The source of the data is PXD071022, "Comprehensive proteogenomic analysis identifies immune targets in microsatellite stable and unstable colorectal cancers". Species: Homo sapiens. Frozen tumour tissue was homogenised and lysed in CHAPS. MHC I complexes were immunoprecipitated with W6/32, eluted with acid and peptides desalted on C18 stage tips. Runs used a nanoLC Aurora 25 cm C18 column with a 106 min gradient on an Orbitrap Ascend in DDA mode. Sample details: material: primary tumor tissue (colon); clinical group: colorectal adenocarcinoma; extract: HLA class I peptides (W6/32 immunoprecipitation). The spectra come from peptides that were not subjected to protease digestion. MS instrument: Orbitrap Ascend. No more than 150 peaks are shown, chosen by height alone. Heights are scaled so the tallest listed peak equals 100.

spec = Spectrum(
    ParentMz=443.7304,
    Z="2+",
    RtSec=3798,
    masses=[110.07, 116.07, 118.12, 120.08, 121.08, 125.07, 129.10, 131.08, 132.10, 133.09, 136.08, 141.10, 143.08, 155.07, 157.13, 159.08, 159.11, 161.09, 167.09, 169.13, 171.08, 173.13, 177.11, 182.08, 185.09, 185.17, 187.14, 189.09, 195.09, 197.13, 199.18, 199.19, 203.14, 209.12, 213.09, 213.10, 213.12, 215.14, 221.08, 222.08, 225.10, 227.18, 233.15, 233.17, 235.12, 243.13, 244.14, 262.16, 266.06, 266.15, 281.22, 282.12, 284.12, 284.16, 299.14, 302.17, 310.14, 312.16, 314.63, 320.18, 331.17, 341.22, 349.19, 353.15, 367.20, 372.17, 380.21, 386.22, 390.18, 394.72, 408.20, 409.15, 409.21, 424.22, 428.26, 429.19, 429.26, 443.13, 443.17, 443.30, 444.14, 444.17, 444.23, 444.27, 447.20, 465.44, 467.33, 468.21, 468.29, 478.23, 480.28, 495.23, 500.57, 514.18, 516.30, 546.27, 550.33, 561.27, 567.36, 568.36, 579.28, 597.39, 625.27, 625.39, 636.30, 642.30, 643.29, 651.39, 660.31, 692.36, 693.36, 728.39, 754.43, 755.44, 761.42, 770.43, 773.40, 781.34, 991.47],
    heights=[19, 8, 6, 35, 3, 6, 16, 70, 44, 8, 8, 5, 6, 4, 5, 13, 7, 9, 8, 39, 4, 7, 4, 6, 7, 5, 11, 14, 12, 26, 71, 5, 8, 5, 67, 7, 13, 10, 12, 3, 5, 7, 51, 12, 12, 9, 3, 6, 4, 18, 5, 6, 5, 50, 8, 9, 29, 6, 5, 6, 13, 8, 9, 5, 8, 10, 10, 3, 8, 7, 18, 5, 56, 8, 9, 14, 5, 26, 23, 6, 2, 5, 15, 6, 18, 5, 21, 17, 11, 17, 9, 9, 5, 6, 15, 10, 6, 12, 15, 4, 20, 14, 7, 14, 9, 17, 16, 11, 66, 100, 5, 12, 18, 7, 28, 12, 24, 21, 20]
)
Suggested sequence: SAPDPVSTL
Confidence in the match: 0.99
Formula: C38H63N9O15 | Mass error: +2.1 ppm | Explained intensity: 15% | Source protein: Fibronectin type III domain-containing protein 3B (FNDC3B, Q53EP0) | Location: 859-867 | Organism: Homo sapiens
Identified fragments:
- 131.08: a2
- 132.10: y1
- 159.08: b2
- 215.14: y2-18
- 233.15: y2
- 302.17: y3-18
- 320.18: y3
- 353.15: b4-18
- 468.21: b5
- 516.30: y5
- 636.30: b7-18
- 728.39: y7